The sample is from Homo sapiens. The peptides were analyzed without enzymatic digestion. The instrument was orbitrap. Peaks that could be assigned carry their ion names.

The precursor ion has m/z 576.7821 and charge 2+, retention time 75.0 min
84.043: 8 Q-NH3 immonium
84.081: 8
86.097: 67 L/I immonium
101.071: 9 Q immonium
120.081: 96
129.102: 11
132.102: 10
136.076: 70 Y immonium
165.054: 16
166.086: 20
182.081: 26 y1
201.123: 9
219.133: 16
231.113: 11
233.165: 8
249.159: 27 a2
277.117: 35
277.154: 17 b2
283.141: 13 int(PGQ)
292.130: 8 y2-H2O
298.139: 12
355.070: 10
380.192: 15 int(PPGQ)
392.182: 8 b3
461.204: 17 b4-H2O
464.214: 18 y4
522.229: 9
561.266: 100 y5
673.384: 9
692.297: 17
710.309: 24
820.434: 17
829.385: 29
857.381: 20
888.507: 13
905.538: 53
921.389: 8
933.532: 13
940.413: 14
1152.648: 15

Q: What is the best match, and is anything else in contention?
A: YLDSIPPGQY [99%]

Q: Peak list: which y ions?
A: y1, y4 and y5.

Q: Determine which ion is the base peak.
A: m/z 561.266, ion y5, the last 5 residues (PPGQY), charge 1+.